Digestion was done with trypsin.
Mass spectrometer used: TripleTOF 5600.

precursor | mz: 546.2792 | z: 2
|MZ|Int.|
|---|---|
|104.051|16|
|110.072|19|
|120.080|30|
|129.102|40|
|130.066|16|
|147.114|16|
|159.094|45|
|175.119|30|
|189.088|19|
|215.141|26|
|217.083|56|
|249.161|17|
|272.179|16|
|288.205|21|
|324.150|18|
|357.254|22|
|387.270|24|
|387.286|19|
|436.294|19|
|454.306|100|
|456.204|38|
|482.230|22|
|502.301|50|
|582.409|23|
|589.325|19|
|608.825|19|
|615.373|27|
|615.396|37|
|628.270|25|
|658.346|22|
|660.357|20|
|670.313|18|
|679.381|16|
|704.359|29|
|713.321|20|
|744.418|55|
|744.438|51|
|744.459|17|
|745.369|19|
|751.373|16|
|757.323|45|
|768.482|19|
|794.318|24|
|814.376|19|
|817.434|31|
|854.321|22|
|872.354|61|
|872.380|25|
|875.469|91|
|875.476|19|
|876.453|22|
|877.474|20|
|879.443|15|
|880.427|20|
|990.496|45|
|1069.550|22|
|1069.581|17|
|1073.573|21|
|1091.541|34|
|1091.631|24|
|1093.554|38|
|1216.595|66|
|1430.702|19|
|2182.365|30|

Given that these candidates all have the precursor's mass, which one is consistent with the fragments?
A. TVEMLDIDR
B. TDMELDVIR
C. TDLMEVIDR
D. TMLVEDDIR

B (TDMELDVIR). The counts of b and y ions that match are 2 for A, 9 for B, 5 for C and 4 for D.

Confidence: 90%
Annotation: 175.119 is y1, 288.205 is y2, 387.270 is y3, 502.301 is y4, 615.373 is y5, 744.418 is y6, 875.469 is y7, 990.496 is y8, 217.083 is b2, 189.088 is a2, 1091.541 is precursor, 104.051 is M immonium